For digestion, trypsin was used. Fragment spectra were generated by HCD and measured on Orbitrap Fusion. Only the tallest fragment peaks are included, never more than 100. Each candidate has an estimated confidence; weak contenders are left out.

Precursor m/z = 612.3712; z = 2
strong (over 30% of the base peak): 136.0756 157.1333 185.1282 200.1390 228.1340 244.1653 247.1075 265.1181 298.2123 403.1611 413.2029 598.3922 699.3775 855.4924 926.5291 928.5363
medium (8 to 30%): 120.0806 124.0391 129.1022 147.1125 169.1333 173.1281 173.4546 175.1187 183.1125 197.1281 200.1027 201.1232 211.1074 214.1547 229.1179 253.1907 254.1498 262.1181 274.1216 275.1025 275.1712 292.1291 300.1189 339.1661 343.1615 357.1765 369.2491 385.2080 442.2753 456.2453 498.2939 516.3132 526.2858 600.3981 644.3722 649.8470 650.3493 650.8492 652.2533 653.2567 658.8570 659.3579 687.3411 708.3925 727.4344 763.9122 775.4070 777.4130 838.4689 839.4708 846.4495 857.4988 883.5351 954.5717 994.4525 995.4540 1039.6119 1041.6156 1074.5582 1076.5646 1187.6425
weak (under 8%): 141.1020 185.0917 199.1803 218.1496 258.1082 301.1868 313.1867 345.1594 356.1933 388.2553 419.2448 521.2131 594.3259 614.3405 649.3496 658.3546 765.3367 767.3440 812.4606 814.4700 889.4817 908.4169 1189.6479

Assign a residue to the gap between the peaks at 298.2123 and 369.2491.
The difference is 71.0368, which corresponds to alanine (A), residue mass 71.0371.

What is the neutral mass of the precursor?
First m/z − 1.00728, then × 2: 1222.728 Da.

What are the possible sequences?
ALIAQEPLLGAK
Posterior probability: 99%
Other candidates: n/a

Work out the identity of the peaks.
185.1282 (b2+), 157.1333 (a2+), 926.5291 (y9+), 298.2123 (b3+), 598.3922 (y6+), 855.4924 (y8+), 200.1390 (y2-H2O+), 727.4344 (y7+), 201.1232 (y2-NH3+), 1039.6119 (y10+), 275.1712 (y3+), 129.1022 (y1-H2O+), 147.1125 (y1+), 369.2491 (b4+), 838.4689 (y8-NH3+), 839.4708 (y8-NH3+ iso1), 313.1867 (internal IAQ), 419.2448 (y8-H2O++), 388.2553 (y4+), 218.1496 (y2+)
Probable co-eluting peptide: EYQVQLDIAMQSGKPK (3+, m/z 612.32): 244.1653 (y2+), 516.3132 (y5+), 644.3722 (y6+), 775.4070 (y7+), 846.4495 (y8+), 1074.5582 (y10+), 1187.6425 (y11+)